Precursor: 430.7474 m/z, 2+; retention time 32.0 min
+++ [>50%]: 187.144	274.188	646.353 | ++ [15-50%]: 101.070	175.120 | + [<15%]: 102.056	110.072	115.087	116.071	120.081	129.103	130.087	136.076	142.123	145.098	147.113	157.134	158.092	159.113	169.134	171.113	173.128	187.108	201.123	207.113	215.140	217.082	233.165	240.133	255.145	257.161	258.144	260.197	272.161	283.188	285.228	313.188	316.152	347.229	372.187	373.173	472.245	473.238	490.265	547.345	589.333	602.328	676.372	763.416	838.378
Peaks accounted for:
187.144  a2
274.188  y2
646.353  y6
175.120  y1
215.140  b2
490.265  y4
257.161  y2-NH3
272.161  b3
158.092  y1-NH3
217.082  internal-TD
372.187  y3-NH3
589.333  y5
201.123  internal-VT
373.173  internal-GVTD
173.128  internal-VT-CO
258.144  internal-GVT
171.113  internal-LG
473.238  y4-NH3
316.152  internal-VTD
240.133  internal-GVT-H2O
Interpretation: TLGVTDVR, probability 99%
Mass error: +4.5 ppm
Explained intensity: 73%
Bond coverage: 5 of 7
Protein: Flagellin (HMPREF9195_00384, A0AA87NTH9)
Neutral mass: 859.480 Da

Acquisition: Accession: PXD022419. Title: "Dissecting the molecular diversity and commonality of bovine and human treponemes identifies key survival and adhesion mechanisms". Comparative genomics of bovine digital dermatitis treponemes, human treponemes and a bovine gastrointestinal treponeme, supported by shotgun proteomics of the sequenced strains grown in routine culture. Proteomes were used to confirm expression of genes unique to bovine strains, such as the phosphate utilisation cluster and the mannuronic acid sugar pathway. Sample conditions: organism: Treponema sp. T19; material: cell pellet. Protein digestion was performed with trypsin. Measured on Q Exactive.